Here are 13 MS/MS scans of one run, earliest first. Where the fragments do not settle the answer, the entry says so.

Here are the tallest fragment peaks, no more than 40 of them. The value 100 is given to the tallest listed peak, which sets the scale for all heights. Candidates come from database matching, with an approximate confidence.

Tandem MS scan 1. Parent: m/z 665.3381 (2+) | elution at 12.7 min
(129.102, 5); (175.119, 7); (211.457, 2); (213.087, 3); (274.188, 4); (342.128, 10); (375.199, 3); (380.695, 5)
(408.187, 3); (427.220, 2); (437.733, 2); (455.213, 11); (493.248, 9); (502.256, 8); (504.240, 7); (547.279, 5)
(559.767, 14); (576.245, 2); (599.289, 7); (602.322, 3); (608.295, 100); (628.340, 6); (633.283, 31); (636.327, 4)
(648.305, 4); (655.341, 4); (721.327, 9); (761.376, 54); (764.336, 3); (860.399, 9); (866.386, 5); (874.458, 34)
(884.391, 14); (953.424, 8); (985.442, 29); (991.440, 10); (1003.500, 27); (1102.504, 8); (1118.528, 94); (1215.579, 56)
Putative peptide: IPDELKEEAER selected as M+1 (secure)
From protein: Proteasome subunit alpha type-3 (PPAR00522_LOCUS13805, A0A7S0YIX0)
Marked peaks: 608.295 = y10++ | 1118.528 = y9+ | 1215.579 = y10+ | 761.376 = y6+ | 874.458 = y7+ | 633.283 = y5+ | 1003.500 = y8+ | 559.767 = y9++ | 455.213 = b4+ | 342.128 = int. PDE | 493.248 = y8-H2O++ | 502.256 = y8++ | 599.289 = y10-H2O++ | 175.119 = y1+ | 504.240 = y4+ | 213.087 = int. PD | 375.199 = y3+ | 427.220 = a4+ | 437.733 = y7++

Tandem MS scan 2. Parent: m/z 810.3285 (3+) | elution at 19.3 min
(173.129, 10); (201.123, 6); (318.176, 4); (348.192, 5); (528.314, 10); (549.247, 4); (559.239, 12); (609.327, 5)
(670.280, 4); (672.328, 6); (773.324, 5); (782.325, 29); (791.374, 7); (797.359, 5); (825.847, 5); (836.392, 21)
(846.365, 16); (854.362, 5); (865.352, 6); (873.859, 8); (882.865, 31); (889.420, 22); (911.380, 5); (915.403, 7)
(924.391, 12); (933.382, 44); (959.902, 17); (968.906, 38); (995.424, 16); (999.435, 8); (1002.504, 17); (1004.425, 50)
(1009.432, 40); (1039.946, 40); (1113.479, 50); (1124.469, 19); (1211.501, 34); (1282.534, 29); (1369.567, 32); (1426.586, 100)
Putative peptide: C[Carbamidomethyl]M[Oxidation]EC[Carbamidomethyl]GTPFC[Carbamidomethyl]HQIGSGC[Carbamidomethyl]PLGNK selected as M+3 (probable)
Marked peaks: 889.420 = y9+ | 836.392 = y15++ | 1124.469 = y20-H2O++ | 1002.504 = y10+ | 528.314 = y5+ | 318.176 = y3+

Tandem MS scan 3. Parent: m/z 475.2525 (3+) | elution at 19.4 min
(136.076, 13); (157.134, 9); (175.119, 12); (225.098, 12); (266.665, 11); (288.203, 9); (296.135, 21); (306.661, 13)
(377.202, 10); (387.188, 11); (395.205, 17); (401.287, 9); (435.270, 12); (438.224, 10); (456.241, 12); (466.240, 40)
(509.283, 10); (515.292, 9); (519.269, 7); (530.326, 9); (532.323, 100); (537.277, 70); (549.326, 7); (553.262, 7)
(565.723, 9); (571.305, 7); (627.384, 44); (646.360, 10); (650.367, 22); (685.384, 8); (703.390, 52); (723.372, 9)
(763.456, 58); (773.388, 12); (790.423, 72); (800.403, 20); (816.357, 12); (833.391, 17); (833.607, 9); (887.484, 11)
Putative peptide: SHAVAAPSGNPFLR (secure)
From protein: mitochondrial processing peptidase (PPAR00522_LOCUS13793, A0A7S0V6E6)
Cleavage: one end was not made by the enzyme
Marked peaks: 532.323 = y4+ | 790.423 = y7+ | 537.277 = b6+ | 703.390 = y6+ | 466.240 = b5+ | 296.135 = b3+ | 395.205 = b4+ | 175.119 = y1+ | 435.270 = y3+ | 773.388 = y7-NH3+ | 225.098 = b2+ | 887.484 = y8+ | 266.665 = y4++ | 509.283 = a6+ | 646.360 = y5+ | 515.292 = y4-NH3+ | 288.203 = y2+ | 519.269 = b6-H2O+

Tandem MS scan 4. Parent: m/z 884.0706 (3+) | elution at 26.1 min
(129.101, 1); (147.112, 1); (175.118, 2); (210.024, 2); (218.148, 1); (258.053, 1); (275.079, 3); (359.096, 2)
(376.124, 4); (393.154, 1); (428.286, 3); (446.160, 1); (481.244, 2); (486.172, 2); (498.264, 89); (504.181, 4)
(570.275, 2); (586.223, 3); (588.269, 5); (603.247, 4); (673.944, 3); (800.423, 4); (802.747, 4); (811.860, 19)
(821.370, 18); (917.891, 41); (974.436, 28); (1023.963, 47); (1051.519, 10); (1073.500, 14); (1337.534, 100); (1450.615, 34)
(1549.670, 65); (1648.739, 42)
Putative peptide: C[Carbamidomethyl]NTQVVIPDMTENYGASRDPPER selected as M+1 (probable)
From protein: Ubiquitin-activating enzyme E1 C-terminal domain-containing protein (PPAR00522_LOCUS579, A0A7S0Y9F7)
Marked peaks: 498.264 = y4+ | 1023.963 = y18++ | 917.891 = y16++ | 974.436 = y17++ | 811.860 = y14++ | 1073.500 = y19++ | 376.124 = b3+ | 504.181 = b4+ | 603.247 = b5+ | 586.223 = b5-NH3+ | 275.079 = b2+ | 175.118 = y1+ | 359.096 = b3-NH3+ | 486.172 = b4-H2O+ | 481.244 = y4-NH3+ | 258.053 = b2-NH3+

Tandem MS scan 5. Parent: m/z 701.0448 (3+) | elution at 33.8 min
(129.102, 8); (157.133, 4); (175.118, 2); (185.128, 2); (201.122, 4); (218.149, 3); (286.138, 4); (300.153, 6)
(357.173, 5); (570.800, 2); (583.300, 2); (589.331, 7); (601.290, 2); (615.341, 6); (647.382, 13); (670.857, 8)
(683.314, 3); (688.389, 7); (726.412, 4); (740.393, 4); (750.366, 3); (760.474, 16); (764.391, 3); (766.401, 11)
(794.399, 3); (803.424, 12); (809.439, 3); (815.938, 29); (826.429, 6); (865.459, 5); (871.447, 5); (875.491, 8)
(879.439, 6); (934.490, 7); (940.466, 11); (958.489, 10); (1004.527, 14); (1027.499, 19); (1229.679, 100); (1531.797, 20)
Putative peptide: ALDAVVSSQPKEDLPLYVR selected as M+1 (secure)
From protein: Stalled ribosome sensor GCN1-like HEAT repeats region domain-containing protein (PPAR00522_LOCUS4136, A0A7S0YBW0)
Marked peaks: 1229.679 = y10+ | 815.938 = y14++ | 1531.797 = y13+ | 760.474 = y6+ | 1004.527 = y8+ | 647.382 = y5+ | 766.401 = y13++ | 670.857 = y11-NH3++ | 875.491 = y7+ | 300.153 = b3+ | 615.341 = y10++ | 871.447 = b9+ | 286.138 = int. DAV | 157.133 = a2+ | 175.118 = y1+ | 583.300 = int. PKEDL | 185.128 = b2+

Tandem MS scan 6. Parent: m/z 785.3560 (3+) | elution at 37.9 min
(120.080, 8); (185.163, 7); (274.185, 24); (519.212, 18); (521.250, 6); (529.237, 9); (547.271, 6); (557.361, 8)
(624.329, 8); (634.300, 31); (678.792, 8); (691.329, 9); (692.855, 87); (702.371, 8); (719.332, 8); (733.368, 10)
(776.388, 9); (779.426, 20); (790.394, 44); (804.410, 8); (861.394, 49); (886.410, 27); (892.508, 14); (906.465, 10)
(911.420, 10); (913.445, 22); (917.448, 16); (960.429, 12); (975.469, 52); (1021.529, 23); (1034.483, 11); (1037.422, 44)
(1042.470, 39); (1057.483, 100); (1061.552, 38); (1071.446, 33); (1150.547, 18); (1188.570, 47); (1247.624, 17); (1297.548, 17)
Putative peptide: VLANADVSNDLFPVENNDDVR + a calcium ion in place of two protons (+37.947 Da) (site open) (uncertain)
Marked peaks: 1057.483 = y9+ | 1037.422 = b10+ | 1071.446 = y19++ | 274.185 = y2+ | 960.429 = y8+ | 120.080 = immonium F | 185.163 = a2+

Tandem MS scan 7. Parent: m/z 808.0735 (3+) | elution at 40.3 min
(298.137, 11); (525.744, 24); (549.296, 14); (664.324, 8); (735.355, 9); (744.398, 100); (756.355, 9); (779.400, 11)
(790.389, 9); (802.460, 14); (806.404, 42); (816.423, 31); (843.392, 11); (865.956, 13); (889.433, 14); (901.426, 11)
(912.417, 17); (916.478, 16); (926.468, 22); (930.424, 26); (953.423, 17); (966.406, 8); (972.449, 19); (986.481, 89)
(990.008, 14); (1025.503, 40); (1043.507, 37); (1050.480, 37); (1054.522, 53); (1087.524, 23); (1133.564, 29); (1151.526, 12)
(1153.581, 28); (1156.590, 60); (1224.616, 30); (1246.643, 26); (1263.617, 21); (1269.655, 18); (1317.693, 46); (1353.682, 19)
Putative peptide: ALTDAHFSSLLITPM[Oxidation]AADVSTSR selected as M+2 (secure)
From protein: Uncharacterized protein (PPAR00522_LOCUS13500, A0A7S0V278)
Marked peaks: 986.481 = y10-CH4SO+ | 1156.590 = b11+ | 1025.503 = b10-H2O+ | 1050.480 = y10+ | 1043.507 = b10+ | 930.424 = b9+ | 525.744 = y10++ | 1087.524 = y11-CH4SO+ | 953.423 = y9+ | 912.417 = b9-H2O+ | 889.433 = y9-CH4SO+ | 549.296 = y5+ | 1151.526 = y11+ | 843.392 = b8+ | 735.355 = y7+ | 756.355 = b7+ | 664.324 = y6+

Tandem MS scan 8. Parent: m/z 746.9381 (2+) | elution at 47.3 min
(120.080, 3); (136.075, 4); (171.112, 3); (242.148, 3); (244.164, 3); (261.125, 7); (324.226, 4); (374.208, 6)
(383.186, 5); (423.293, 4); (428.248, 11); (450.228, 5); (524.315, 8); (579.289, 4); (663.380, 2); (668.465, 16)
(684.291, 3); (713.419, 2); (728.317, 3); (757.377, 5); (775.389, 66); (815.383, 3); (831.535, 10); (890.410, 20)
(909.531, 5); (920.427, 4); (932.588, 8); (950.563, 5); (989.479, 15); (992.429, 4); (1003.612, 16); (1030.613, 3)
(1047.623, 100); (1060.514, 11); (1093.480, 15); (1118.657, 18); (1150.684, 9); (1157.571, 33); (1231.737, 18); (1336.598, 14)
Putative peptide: LM[Oxidation]LAPPQILNPLR selected as M+1 (favoured)
Marked peaks: 1047.623 = y9+ | 1118.657 = y10+ | 1231.737 = y11+ | 524.315 = y9++ | 261.125 = b2+ | 374.208 = b3+ | 950.563 = y8+ | 663.380 = int. PPQILN

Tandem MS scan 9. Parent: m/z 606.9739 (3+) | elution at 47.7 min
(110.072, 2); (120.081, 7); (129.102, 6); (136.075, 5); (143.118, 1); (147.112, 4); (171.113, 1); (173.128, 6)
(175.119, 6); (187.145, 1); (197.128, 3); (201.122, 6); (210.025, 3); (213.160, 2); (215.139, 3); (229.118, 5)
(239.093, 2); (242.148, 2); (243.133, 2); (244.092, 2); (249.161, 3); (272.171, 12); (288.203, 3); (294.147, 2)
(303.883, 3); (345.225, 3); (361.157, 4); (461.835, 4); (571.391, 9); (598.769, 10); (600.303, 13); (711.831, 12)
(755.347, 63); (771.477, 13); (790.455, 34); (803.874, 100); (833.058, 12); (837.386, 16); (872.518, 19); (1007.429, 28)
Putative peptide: LVPSLLNVMDDAQEPR with a sodium ion in place of a proton (+21.982 Da); the site is not settled (uncertain)
Marked peaks: 803.874 = y14++ | 755.347 = y13++ | 600.303 = y5+ | 711.831 = y12++ | 272.171 = y2+ | 201.122 = int. SL | 175.119 = y1+ | 173.128 = int. SL-CO | 197.128 = int. VP | 213.160 = b2+

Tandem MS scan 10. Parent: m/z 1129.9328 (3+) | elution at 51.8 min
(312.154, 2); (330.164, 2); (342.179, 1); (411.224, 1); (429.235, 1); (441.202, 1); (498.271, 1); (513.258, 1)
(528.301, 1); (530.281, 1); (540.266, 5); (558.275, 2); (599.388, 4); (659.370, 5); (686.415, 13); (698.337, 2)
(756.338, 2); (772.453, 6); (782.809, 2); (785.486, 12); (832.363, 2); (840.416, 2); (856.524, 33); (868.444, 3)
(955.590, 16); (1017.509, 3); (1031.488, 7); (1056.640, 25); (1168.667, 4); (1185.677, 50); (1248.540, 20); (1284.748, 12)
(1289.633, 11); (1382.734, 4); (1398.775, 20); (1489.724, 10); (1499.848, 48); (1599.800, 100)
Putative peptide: LKPPFPAGMGLYGC[Carbamidomethyl]PTTVTNVETVAVSPTILR selected as M+1 (probable)
From protein: NADH dehydrogenase [ubiquinone] flavoprotein 1, mitochondrial (PPAR00522_LOCUS14001, A0A7S0V3A3)
Marked peaks: 1185.677 = y11+ | 1499.848 = y14+ | 856.524 = y8+ | 1056.640 = y10+ | 1398.775 = y13+ | 955.590 = y9+ | 686.415 = y6+ | 785.486 = y7+ | 1284.748 = y12+ | 1489.724 = b14+ | 1168.667 = y11-NH3+ | 599.388 = y5+ | 330.164 = int. VET | 312.154 = int. VET-H2O | 429.235 = int. VETV | 342.179 = int. PPF

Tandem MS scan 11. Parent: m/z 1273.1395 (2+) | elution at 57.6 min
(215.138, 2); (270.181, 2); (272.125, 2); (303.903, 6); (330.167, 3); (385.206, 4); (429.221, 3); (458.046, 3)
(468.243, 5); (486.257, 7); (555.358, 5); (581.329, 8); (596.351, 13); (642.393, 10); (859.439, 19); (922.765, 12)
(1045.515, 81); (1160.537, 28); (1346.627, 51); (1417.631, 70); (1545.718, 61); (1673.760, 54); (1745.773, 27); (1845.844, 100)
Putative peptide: TIDVGLVTAQQAWDWGC[Carbamidomethyl]SGPILR selected as M+2 (secure)
From protein: NADH dehydrogenase subunit 7 (PPAR00522_LOCUS17331, A0A7S0VKR5)
Marked peaks: 1845.844 = y16+ | 1045.515 = y9+ | 1545.718 = y13+ | 1673.760 = y14+ | 1346.627 = y11+ | 1160.537 = y10+ | 859.439 = y8+ | 642.393 = y6+ | 581.329 = b6-H2O+ | 486.257 = b5+ | 468.243 = b5-H2O+ | 555.358 = y5+ | 385.206 = int. IDVG | 330.167 = b3+ | 270.181 = int. VGL | 272.125 = int. DVG | 215.138 = b2+

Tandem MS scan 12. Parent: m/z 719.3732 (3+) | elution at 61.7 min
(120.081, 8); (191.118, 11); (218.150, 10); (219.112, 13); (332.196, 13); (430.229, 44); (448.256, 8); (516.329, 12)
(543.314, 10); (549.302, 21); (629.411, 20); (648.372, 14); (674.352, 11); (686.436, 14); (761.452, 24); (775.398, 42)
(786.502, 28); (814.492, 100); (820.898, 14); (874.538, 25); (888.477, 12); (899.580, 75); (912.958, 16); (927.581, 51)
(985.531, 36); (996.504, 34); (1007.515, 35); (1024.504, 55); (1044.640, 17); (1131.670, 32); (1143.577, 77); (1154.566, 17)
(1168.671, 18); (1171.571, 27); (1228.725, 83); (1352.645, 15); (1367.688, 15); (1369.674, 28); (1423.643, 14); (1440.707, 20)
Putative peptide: not identified

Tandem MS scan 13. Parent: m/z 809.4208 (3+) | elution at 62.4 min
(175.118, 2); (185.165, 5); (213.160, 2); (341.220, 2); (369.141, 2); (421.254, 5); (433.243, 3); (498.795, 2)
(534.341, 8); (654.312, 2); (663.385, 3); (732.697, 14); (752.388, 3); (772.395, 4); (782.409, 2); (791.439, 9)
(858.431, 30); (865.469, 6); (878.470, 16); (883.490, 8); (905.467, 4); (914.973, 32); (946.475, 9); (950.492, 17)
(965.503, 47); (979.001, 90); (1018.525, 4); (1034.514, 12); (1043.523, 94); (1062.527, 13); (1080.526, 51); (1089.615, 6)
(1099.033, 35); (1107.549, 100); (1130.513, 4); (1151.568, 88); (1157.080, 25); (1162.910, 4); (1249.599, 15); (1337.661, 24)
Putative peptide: no confident match

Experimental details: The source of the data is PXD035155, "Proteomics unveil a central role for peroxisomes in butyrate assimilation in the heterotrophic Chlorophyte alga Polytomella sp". Sample organism: Polytomella sp. SAG 198.80. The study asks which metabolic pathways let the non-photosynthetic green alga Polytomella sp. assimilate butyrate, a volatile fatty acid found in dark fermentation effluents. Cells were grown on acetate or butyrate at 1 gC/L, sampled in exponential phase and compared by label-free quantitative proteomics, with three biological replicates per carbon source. Sample details: strain: SAG 198.80; material: cells; medium: HAP medium with acetate (1 gC/L); time: exponential growth phase. Peptides were produced with trypsin as the protease. Measurements were performed with Q Exactive HF as the instrument.